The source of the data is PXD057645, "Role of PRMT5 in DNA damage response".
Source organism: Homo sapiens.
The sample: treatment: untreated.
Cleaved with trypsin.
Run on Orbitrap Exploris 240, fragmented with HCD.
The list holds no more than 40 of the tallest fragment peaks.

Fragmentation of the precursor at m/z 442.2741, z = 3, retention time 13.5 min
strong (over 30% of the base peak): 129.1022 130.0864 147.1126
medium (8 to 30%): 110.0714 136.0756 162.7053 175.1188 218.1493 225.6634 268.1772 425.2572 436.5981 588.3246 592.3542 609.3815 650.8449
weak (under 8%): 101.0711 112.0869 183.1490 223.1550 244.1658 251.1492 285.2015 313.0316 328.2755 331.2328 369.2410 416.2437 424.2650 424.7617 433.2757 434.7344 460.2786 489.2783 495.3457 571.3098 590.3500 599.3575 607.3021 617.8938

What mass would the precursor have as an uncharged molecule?
A neutral mass of 1323.800 Da follows from (m/z − 1.00728) × 3.

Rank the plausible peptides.
  KRPLNKQELAK: confident, 99%

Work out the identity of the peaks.
y1 (147.1126) | y2 (218.1493) | y3 (331.2328) | y4 (460.2786) | y5 (588.3246) | b2 (285.2015) | b4 (495.3457) | b5 (609.3815) | b6(2+) (369.2410) | b7(2+) (433.2757) | y1-H2O (129.1022) | y1-NH3 (130.0864) | y5-NH3 (571.3098) | y10-NH3(2+) (590.3500) | b2-NH3 (268.1772) | b5-NH3 (592.3542) | b7-H2O(2+) (424.2650) | b7-NH3(2+) (424.7617) | b8-NH3(2+) (489.2783) | p-NH3(3+) (436.5981) | imm(Q) (101.0711) | imm(R-NH3) (112.0869)

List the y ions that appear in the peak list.
y1, y2, y3, y4 and y5.